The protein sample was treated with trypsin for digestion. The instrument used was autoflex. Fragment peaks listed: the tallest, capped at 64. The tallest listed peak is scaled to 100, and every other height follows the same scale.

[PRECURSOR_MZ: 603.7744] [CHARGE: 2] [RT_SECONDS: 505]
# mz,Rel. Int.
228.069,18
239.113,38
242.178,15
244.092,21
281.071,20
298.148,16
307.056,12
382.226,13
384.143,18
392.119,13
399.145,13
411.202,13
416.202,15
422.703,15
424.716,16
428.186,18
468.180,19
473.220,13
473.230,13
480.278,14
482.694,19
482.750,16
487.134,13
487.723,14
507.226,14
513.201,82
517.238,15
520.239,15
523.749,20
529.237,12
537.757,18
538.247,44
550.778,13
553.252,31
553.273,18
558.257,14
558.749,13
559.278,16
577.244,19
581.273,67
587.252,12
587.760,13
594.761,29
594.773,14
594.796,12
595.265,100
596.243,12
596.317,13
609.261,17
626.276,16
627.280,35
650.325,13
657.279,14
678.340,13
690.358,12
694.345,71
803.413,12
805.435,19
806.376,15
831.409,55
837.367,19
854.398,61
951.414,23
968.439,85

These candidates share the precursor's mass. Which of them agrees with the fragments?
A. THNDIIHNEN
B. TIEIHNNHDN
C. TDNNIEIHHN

Best fit: A
b and y ions matched in the spectrum: 12 for A, 2 for B and 3 for C.

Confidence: near certain, 99%
Annotation:
* 239.113 = b2
* 244.092 = y2-H2O
* 416.202 = b7^2
* 468.180 = b4
* 473.230 = b8^2
* 513.201 = y4
* 529.237 = b9-NH3^2
* 537.757 = b9^2
* 553.252 = y9^2
* 553.273 = a5
* 581.273 = b5
* 594.773 = prec-H2O^2
* 595.265 = prec-NH3^2
* 609.261 = y5-NH3
* 694.345 = b6
* 803.413 = a7
* 831.409 = b7
* 837.367 = y7-NH3
* 854.398 = y7
* 951.414 = y8-NH3
* 968.439 = y8